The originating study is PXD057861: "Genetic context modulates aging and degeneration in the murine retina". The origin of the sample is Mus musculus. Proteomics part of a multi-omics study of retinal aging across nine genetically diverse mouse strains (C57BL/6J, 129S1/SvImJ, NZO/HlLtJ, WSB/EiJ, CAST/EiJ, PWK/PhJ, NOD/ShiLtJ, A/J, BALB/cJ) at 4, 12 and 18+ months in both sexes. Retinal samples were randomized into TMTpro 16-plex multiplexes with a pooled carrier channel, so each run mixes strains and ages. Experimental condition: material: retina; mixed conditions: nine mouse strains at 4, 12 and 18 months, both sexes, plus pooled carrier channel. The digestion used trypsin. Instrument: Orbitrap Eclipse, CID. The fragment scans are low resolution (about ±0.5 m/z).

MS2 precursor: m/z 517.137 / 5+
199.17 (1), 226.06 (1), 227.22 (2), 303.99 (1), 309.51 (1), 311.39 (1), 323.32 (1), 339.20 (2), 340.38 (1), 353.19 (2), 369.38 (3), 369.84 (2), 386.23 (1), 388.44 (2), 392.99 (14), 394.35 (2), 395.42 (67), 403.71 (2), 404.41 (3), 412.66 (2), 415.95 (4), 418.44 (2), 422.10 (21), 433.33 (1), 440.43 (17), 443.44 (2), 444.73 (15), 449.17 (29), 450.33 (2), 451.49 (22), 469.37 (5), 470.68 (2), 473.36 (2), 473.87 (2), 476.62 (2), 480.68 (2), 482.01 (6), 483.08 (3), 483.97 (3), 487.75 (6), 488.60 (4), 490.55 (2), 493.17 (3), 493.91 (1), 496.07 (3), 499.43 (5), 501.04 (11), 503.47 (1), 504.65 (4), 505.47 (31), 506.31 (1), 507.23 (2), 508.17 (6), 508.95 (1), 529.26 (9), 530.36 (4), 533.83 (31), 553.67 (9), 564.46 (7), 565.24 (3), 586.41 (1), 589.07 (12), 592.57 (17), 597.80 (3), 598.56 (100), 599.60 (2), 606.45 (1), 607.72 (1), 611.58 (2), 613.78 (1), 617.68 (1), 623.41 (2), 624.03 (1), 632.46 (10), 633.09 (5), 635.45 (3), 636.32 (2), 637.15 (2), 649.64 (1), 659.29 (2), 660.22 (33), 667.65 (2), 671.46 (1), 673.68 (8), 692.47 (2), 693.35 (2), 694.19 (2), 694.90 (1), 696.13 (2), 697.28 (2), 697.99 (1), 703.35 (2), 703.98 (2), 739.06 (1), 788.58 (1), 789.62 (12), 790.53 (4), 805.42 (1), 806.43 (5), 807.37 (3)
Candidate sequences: {"[TMTpro]-SK[TMTpro]PLAASPK[TMTpro]PGALK[TMTpro]": "very high"}
PTMs: a TMTpro tag on the N-terminus, a TMTpro tag on K2, a TMTpro tag on K9 and a TMTpro tag on K14 | Intensity explained: 45% | Backbone bonds with an ion: 8 of 13 | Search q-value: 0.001 | Protein's organism: Mus musculus | Observed mass: 2580.649 Da | Order not fixed by the main ion series: S1-A5, P8-K9
Peak labels: 598.56 is b(9)+++, 395.42 is y(5)++, 660.22 is y(7)++, 451.49 is y(1), 440.43 is y(7)+++, 589.07 is b(6)++, 789.62 is y(5), 632.46 is b(7)++, 553.67 is b(5)++, 564.46 is y(2), 790.53 is y(5) M+1, 635.45 is y(3), 692.47 is y(4)